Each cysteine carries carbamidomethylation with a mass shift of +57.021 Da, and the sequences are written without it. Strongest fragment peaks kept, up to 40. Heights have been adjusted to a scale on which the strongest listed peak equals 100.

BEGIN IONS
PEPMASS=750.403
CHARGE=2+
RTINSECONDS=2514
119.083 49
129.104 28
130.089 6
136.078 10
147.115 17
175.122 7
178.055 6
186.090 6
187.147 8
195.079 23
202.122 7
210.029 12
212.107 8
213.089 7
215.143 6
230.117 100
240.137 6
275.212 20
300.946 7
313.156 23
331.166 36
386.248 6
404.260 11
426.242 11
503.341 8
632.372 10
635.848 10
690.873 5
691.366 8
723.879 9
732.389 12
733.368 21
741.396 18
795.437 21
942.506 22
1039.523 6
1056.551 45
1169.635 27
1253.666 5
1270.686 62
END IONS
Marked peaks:
| m/z | ion |
|---|---|
| 147.115 | y1+ |
| 275.212 | y2+ |
| 404.260 | y3+ |
| 632.372 | y5+ |
| 795.437 | y6+ |
| 942.506 | y7+ |
| 1056.551 | y8+ |
| 1169.635 | y9+ |
| 1270.686 | y10+ |
| 635.848 | y10++ |
| 230.117 | b2+ |
| 331.166 | b3+ |
| 129.104 | y1-H2O+ |
| 130.089 | y1-NH3+ |
| 386.248 | y3-H2O+ |
| 1039.523 | y8-NH3+ |
| 1253.666 | y10-NH3+ |
| 690.873 | y11-H2O++ |
| 691.366 | y11-NH3++ |
| 212.107 | b2-H2O+ |
| 213.089 | b2-NH3+ |
| 313.156 | b3-H2O+ |
| 426.242 | b4-H2O+ |
| 202.122 | a2+ |
| 741.396 | prec-H2O++ |
| 187.147 | TL-CO internal |
| 215.143 | TL internal |
| 136.078 | imm. Y |
Hits:
#1 TQTLNFYEVEKK: 0.99
Modifications: none; Monoisotopic mass: 1498.7668 Da; Explained intensity: 77%; Backbone bonds with an ion: 9 of 11; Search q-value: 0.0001; Protein match: Probable GTP-binding protein EngB (engB, A0A1D2KQB9); Organism: Brochothrix thermosphacta; Measured neutral mass: 1498.791 Da; Stretches of unproven order: T1-Q2, E8-V9

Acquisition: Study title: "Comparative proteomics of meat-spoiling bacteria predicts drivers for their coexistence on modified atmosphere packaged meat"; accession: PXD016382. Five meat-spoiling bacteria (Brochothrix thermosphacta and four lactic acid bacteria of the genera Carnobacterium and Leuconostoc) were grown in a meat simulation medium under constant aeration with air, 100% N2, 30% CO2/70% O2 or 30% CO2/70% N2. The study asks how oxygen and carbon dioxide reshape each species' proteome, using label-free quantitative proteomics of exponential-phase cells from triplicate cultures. Sample details: material: bacterial cells; medium: meat simulation medium; time: exponential growth phase. The proteins had been digested by trypsin. Which instrument and fragmentation? Q Exactive HF-X and HCD.